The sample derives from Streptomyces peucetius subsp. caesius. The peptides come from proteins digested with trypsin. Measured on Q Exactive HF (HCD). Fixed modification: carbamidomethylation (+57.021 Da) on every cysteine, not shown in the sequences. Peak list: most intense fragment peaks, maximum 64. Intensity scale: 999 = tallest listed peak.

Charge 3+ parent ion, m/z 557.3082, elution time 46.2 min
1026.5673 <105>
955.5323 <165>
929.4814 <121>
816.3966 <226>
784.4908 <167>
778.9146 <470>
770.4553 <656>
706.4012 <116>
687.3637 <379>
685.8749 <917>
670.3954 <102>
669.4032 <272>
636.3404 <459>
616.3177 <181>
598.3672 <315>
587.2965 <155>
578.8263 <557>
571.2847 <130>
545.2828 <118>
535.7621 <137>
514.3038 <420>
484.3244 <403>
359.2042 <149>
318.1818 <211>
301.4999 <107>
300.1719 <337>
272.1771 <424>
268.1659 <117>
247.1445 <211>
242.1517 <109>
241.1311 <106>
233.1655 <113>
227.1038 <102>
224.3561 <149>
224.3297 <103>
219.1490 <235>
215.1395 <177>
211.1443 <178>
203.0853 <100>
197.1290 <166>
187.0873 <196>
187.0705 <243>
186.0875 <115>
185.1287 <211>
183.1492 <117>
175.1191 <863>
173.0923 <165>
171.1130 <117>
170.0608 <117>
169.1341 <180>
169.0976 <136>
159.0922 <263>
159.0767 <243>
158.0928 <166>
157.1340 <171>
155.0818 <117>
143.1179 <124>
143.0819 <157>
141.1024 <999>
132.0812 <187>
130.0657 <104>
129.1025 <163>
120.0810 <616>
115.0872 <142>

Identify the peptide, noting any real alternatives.
LWVDETRPLLQGSR
Confidence: almost certain, 99%

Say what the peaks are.
y1-NH3 (158.0928), immonium W (159.0922), y1 (175.1191), a2 (272.1771), b2 (300.1719), y9 2+ (514.3038), y10 2+ (578.8263), y11 2+ (636.3404), y12 2+ (685.8749), y7 (770.4553), y13 2+ (778.9146)